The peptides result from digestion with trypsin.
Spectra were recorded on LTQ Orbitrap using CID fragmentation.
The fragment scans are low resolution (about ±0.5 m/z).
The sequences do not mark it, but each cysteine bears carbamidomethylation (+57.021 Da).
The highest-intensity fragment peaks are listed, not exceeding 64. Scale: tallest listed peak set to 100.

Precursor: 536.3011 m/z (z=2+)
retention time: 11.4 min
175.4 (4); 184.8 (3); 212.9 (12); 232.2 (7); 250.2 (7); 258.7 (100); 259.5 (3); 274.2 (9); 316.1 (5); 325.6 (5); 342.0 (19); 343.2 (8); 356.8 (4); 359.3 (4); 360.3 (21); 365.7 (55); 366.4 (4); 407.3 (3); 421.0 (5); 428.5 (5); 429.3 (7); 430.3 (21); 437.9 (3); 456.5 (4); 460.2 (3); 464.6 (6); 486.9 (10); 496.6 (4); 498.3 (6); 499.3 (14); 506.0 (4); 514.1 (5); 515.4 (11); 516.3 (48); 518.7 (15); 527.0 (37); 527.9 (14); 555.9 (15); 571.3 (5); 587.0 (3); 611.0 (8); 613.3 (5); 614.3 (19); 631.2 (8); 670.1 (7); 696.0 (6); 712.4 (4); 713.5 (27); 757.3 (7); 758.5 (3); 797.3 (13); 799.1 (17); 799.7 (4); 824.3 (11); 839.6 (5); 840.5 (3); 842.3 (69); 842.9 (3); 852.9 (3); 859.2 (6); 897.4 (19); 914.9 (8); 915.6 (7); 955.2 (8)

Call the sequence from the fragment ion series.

For precursor m/z 536.3011 and charge 2+: neutral mass 1070.588 Da.

In the y series, reading runs from the C-terminus and begins at water plus a proton (19.018):
y2 232.2: +213.2 = tentatively G + R, or N + V, order unknown
y3 360.3: +128.1 = K/Q
y4 516.3: +156.0 = R
y5 631.2: +114.9 = D
y7 859.2: +228.0 = tentatively D + L/I, or E + V, or M + P, or N + N, order unknown
Taking the last y ion from MH+ leaves 212.4 = tentatively D + P, or L/I + V, order unknown

b series from the N-terminal end, starting value H+ (1.007):
b2 212.9: +211.9 = tentatively D + P, or L/I + V, order unknown
b3 342.0: +129.1 = E
b 897.4: +555.4 = residues left unassigned
What remains between the final b ion and the whole peptide (MH+, less water)? 156.2 = R

Across the two ladders, b 342.0 to the complement of y 631.2: 99.4 = V
Across the two ladders, b 897.4 to the complement of y 232.2: 57.0 = G

So far the sequence reads [211.9 Da]EVDR(K/Q)GR, with masses in place of the unread parts.

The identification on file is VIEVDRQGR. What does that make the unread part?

211.9 Da is VI, whose residues add up to 212.152.
Peptide mass: 1070.583 Da (calculated).

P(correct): 99%
Labelled peaks:
b2: 212.9
y2: 232.2
y4++: 258.7
b3: 342.0
y3: 360.3
y6++: 365.7
y7++: 430.3
y8++: 486.9
y4-NH3: 499.3
y4: 516.3
precursor-H2O++: 527.0
y5-H2O: 613.3
y5-NH3: 614.3
y5: 631.2
y7-NH3: 842.3
y7: 859.2
b8: 897.4